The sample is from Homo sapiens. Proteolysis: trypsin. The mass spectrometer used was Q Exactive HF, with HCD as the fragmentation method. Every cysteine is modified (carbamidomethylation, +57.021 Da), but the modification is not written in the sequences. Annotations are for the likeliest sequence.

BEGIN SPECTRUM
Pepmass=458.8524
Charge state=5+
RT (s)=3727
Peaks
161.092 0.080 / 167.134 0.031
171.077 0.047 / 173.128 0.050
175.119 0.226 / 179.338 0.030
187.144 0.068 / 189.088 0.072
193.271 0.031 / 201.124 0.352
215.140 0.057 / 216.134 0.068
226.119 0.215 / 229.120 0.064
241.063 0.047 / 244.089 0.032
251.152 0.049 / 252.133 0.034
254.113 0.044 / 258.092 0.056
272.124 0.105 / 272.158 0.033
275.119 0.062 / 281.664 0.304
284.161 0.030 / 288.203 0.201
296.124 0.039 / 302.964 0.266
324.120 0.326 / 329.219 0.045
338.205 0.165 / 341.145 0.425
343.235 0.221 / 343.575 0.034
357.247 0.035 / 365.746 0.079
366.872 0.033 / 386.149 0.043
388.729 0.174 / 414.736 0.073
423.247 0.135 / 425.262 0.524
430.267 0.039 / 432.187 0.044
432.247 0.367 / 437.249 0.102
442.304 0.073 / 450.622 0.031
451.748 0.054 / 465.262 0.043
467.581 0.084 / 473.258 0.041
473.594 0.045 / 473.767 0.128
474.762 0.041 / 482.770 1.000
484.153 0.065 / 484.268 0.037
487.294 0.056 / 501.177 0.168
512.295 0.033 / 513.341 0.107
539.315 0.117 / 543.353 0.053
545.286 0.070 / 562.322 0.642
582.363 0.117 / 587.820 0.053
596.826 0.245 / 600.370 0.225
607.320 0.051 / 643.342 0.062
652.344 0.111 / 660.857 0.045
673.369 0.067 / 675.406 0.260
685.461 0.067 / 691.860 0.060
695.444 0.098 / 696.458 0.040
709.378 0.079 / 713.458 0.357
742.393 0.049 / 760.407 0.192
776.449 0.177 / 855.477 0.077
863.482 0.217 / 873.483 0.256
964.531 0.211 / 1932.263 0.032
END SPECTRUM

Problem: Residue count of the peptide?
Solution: A total of 20 residues.

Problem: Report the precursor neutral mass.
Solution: 2289.226 Da, from (m/z − 1.00728) × 5.

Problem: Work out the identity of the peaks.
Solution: 175.119 y1 +R; 288.203 y2 +L; 425.262 y3 +H; 562.322 y4 +H; 281.664 y4 2+; 675.406 y5 +L; 338.205 y5 2+; 776.449 y6 +T; 388.729 y6 2+; 863.482 y7 +S; 432.247 y7 2+; 964.531 y8 +T; 482.770 y8 2+; 539.315 y9 2+ +I; 596.826 y10 2+ +D; 660.857 y11 2+ +Q; 709.378 y12 2+ +P; 473.258 y12 3+; 201.124 b2 +LS; 329.219 b3 +K; 442.304 b4 +L; 543.353 b5 +T; 600.370 b6 +G; 713.458 b7 +I; 873.483 b8 +C; 437.249 b8 2+; 607.320 b11 2+ +PQD; 423.247 y7-H2O 2+; 473.767 y8-H2O 2+; 587.820 y10-H2O 2+; 652.344 y11-NH3 2+; 582.363 b6-H2O; 695.444 b7-H2O; 855.477 b8-H2O; 173.128 a2; 685.461 a7; 161.092 int(TS-CO); 171.077 int(TS-H2O); 187.144 int(LT-CO); 189.088 int(TS); 215.140 int(LT); 216.134 int(SK); 226.119 int(PQ); 229.120 int(DI); 251.152 int(LH); 258.092 int(CP); 341.145 int(PQD); 343.235 int(KLT); 386.149 int(CPQ); 430.267 int(SKLT); 501.177 int(CPQD); 473.594 y12 3+ isotope

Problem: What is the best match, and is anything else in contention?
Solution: LSKLTGICPQDITSTLHHLR - firm, 99%

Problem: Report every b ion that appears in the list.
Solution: b2, b3, b4, b5, b6, b7, b8 and b11.

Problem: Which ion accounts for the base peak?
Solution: The peak at m/z 482.770 is the ion y8 2+, which here means the last 8 residues (TSTLHHLR), charge 2+.

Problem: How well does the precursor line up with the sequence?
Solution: Theoretical m/z 458.8525; mass error -0.3 ppm.